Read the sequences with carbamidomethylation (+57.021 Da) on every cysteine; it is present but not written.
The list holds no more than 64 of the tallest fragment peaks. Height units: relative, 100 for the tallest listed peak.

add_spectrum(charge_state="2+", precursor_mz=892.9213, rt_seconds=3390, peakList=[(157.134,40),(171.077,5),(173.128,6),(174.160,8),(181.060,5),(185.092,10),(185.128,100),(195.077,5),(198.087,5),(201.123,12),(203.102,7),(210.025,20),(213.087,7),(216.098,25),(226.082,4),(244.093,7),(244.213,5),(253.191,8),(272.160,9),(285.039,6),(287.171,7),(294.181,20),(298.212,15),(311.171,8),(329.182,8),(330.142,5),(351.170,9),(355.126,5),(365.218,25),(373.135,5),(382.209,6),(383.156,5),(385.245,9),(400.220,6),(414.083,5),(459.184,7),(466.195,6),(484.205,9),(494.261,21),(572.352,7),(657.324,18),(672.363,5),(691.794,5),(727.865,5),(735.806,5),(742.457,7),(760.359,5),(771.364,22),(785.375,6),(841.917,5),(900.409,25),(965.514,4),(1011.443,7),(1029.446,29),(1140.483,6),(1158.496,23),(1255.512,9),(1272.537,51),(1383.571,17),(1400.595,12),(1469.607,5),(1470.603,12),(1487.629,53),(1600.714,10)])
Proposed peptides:
#1 IAISQNEEENYEAFK | 99%
Modified residues: none
Theoretical neutral mass: 1783.8265 Da
Intensity explained: 79%
Backbone bonds with an ion: 12 of 14
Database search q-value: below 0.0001
From protein: Phosphoinositide phosphatase, putative (EHI_141860, C4LW32)
Residues: 266-280
Taxon: Entamoeba histolytica
Precursor neutral mass: 1783.828 Da
Residues whose order the peaks leave open: I1-A2, F14-K15
Ions assigned: 157.134 = a2 | 173.128 = IS-CO internal | 185.128 = b2 | 198.087 = SQ-H2O internal | 201.123 = IS internal | 216.098 = SQ internal | 226.082 = NE-H2O internal | 244.093 = NE internal | 272.160 = AIS internal | 294.181 = y2 | 298.212 = b3 | 311.171 = ISQ-H2O internal | 329.182 = ISQ internal | 330.142 = SQN internal | 355.126 = NEE-H2O internal | 365.218 = y3 | 373.135 = NEE internal | 385.245 = b4 | 400.220 = AISQ internal | 459.184 = SQNE internal | 494.261 = y4 | 657.324 = y5 | 691.794 = y11-H2O^2+ | 735.806 = y12-NH3^2+ | 771.364 = y6 | 900.409 = y7 | 1011.443 = y8-H2O | 1029.446 = y8 | 1140.483 = y9-H2O | 1158.496 = y9 | 1255.512 = y10-NH3 | 1272.537 = y10 | 1383.571 = y11-NH3 | 1400.595 = y11 | 1469.607 = y12-H2O | 1470.603 = y12-NH3 | 1487.629 = y12 | 1600.714 = y13

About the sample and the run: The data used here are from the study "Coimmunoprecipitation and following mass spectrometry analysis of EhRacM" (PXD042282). Sample organism: Entamoeba histolytica HM-1:IMSS. Experimental condition: strain: HM-1:IMSS; material: trophozoites; genotype: HA-EhRacM overexpression; treatment: DSP crosslinking; medium: BIS medium; extract: anti-HA co-immunoprecipitation eluate. Digestion enzyme: trypsin. Recorded on Orbitrap Fusion Lumos.